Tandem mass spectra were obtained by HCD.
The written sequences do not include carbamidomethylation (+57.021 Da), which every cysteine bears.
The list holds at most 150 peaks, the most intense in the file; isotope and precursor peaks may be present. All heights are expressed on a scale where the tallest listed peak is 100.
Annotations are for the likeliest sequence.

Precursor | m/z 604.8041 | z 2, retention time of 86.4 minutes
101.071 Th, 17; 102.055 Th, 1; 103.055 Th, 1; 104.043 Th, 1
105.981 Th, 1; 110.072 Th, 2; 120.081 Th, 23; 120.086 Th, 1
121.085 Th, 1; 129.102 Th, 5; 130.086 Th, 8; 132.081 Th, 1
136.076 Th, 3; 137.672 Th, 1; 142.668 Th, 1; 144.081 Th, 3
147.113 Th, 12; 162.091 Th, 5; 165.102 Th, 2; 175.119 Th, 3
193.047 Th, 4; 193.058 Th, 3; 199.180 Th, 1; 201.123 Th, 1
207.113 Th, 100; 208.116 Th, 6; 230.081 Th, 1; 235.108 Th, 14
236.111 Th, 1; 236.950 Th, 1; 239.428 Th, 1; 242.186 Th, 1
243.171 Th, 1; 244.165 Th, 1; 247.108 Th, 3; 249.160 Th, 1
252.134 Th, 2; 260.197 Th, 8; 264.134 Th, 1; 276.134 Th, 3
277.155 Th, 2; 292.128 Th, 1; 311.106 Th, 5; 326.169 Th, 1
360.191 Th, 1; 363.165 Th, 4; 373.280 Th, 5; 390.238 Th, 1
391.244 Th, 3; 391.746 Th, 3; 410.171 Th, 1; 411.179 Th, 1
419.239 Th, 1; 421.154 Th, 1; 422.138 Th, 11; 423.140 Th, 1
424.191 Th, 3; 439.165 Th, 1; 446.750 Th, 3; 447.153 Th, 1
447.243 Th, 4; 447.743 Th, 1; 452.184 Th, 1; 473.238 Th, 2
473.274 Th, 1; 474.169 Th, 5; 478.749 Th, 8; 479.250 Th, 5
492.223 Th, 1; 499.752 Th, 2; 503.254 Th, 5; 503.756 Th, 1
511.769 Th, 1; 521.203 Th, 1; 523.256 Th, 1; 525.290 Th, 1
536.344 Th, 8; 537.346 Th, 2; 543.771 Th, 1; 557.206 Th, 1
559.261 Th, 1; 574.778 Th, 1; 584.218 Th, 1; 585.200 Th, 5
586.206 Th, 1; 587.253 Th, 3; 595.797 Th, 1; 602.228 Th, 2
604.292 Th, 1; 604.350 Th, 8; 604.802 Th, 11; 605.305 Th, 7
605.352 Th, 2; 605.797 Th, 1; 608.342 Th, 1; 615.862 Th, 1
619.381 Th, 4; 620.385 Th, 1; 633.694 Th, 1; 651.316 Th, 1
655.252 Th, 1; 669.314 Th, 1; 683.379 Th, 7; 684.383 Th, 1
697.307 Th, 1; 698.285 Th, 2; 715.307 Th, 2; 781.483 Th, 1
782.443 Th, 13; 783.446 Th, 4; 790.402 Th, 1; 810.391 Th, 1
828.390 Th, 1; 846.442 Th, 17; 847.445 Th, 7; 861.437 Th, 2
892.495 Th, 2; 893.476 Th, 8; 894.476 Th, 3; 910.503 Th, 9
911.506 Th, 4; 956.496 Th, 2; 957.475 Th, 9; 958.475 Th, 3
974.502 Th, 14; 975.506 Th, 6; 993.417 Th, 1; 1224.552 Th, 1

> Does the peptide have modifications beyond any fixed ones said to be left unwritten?
Yes, namely oxidation on M5.

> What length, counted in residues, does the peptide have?
It contains 9 residues.

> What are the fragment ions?
y1 (147.113), y2 (260.197), y3 (373.280), y4 (536.344), y5 (683.379), y6 (846.442), y7 (974.502), b2 (235.108), b3 (363.165), y1-H2O (129.102), y1-NH3 (130.086), y2-H2O (242.186), y2-NH3 (243.171), y5-CH4SO (619.381), y6-CH4SO (782.443), y7-CH4SO (910.503), y7-NH3 (957.475), b5-H2O (655.252), a2 (207.113), parent-H2O(2+) (595.797), parent(2+) (604.802), int YL-CO (249.160), int QY-CO (264.134), int FQ (276.134), int YL (277.155), int QY (292.128), int YM(+15.99) (311.106), int YLL (390.238), int M(+15.99)YL (424.191), int QYM(+15.99) (439.165), int YM(+15.99)Y (474.169), int YM(+15.99)YL (587.253), int QYM(+15.99)Y (602.228), immonium Q (101.071), immonium F (120.081), immonium Y (136.076), immonium F M+1 (121.085), a2 M+1 (208.116), b2 M+1 (236.111), y4 M+1 (537.346), parent(2+) M+1 (605.305), y5-CH4SO M+1 (620.385), y5 M+1 (684.383), y6-CH4SO M+1 (783.446), y6 M+1 (847.445), y7-CH4SO M+1 (911.506), y7-NH3 M+1 (958.475), y7 M+1 (975.506)

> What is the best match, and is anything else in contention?
SFQYM(+15.99)YLLK (99%)

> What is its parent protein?
Fibrinogen beta chain (FGB, P02675), residues 144 to 152.

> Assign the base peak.
The ion at m/z 207.113 is a2, corresponding to the first 2 residues (SF), charge 1+, minus CO.

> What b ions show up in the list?
b2 and b3.